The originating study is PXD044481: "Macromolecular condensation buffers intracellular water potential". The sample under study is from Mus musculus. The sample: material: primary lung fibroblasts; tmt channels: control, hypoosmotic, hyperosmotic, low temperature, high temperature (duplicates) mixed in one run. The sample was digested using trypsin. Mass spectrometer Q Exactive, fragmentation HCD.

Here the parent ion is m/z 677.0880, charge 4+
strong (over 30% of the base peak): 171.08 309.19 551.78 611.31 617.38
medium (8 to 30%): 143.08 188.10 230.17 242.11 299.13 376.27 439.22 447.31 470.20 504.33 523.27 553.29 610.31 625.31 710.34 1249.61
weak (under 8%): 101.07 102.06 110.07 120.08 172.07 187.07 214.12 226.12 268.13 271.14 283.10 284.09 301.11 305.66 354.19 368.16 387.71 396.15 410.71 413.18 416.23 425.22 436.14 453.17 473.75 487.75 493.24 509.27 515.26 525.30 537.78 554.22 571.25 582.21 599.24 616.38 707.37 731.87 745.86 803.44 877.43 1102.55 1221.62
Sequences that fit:
#1 (+229.16)-GEHGPP(+15.99)GPAGFP(+15.99)GAP(+15.99)GQNGEP(+15.99)GAK(+229.16), more likely than not
Observed mass: 2704.323 Da
Labelled peaks: 101.07 is imm. Q | 102.06 is imm. E | 110.07 is imm. H | 120.08 is imm. F | 143.08 is int(P(+15.99)G-CO) | 171.08 is int(P(+15.99)G) | 172.07 is int(NG) | 187.07 is int(GE) | 226.12 is int(GPA) | 230.17 is tag ion | 242.11 is int(P(+15.99)GA) | 268.13 is int(GPP(+15.99)) | 283.10 is int(NGE-H2O) | 299.13 is int(P(+15.99)GQ) | 301.11 is int(NGE) | 305.66 is b4++ | 309.19 is y4++ | 354.19 is b5++ | 376.27 is y1 | 410.71 is b6++ | 413.18 is int(P(+15.99)GQN) | 416.23 is b2 | 439.22 is b7++ | 447.31 is y2 | 470.20 is int(P(+15.99)GQNG) | 487.75 is b8++ | 493.24 is int(PP(+15.99)GPAG) | 504.33 is y3 | 523.27 is b9++ | 525.30 is a3 | 551.78 is b10++ | 553.29 is b3 | 599.24 is int(P(+15.99)GQNGE) | 610.31 is b4 | 617.38 is y4 | 625.31 is b11++ | 707.37 is b5 | 710.34 is b13++ | 745.86 is b14++ | 803.44 is y6 | 877.43 is b7 | 1102.55 is b10 | 1221.62 is a11 | 1249.61 is b11